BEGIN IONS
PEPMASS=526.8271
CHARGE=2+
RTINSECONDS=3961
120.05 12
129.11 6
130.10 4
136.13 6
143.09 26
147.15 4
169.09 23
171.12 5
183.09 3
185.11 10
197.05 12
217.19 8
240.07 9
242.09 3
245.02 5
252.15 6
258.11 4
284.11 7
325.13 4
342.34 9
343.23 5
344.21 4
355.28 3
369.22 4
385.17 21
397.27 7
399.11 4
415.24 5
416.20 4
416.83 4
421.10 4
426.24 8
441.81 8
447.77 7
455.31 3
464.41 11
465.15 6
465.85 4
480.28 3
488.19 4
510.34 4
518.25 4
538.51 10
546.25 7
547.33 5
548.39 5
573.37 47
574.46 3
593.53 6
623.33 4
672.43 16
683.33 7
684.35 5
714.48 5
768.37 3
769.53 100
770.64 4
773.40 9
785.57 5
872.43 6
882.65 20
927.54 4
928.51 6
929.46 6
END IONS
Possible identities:
1) GLIPVFALGR(+10.01) - 99%
PTMs: a heavy SILAC label on R10 | Chemical formula: C44[13C]6H83N9[15N]4O11 | Calculated mass: 1051.6418 Da | Precursor mass error: -2.0 ppm | Share of listed intensity explained: 50% | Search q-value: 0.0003 | Protein match: Cleavage and polyadenylation specificity factor subunit 3 (CPSF3, Q9UKF6) | Location: 236-245 | Protein's organism: Homo sapiens | Stretches of unproven order: G1-L2
Fragment annotation: 185.11: y1 +R(+10.01) | 242.09: y2 +G | 355.28: y3 +L | 426.24: y4 +A | 573.37: y5 +F | 672.43: y6 +V | 769.53: y7 +P | 385.17: y7(2+) | 882.65: y8 +I | 441.81: y8(2+) | 171.12: b2 +GL | 480.28: b5 +IPV | 143.09: a2 | 120.05: imm. F | 574.46: y5 M+1 | 770.64: y7 M+1

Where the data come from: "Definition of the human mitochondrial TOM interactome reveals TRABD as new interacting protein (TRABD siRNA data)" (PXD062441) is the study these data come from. Sample origin: Homo sapiens. Recorded for this sample: strain: HEK293 Flp-In T-REx; material: whole cell lysate; medium: SILAC DMEM high glucose with 10% dialyzed FBS; time: 72 h after siRNA transfection; silac mix: TRABD siRNA versus non-targeting siRNA. Proteins were subjected to digestion with trypsin. Recorded with HCD fragmentation (instrument: Orbitrap Ascend). MS2 resolution: low (0.5 m/z tolerance).